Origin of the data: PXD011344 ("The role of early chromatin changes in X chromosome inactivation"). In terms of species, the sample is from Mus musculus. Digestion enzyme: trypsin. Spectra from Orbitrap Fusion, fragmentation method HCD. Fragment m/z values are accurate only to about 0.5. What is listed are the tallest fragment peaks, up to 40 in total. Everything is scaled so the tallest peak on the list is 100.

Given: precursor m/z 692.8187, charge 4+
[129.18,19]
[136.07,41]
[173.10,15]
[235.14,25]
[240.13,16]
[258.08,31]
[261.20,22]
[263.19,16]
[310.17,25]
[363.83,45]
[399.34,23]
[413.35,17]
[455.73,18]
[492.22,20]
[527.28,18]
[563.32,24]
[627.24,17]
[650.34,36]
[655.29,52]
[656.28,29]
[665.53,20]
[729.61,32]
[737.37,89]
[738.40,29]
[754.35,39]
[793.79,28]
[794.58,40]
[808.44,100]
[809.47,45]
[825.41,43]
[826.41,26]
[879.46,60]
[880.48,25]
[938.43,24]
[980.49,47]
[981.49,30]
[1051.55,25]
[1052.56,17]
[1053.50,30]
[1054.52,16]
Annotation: 563.32 y5, 650.34 y6, 737.37 y7, 808.44 y8, 879.46 y9, 980.49 y10, 1051.55 y11, 258.08 b2, 729.61 b12^2+, 793.79 b13^2+, 129.18 y1-H2O, 240.13 b2-H2O, 136.07 immonium Y, 738.40 y7 iso1, 809.47 y8 iso1, 880.48 y9 iso1, 981.49 y10 iso1, 1052.56 y11 iso1
Candidate sequences:
1) EKLC[+31.9898]YVALDFENEMATAASSSSLEK (prob. 75%)
2) EKLCYVALDFENEM[+31.9898]ATAASSSSLEK (prob. 10%)
3) another sequence or form (prob. 15%)
Localization is not certain.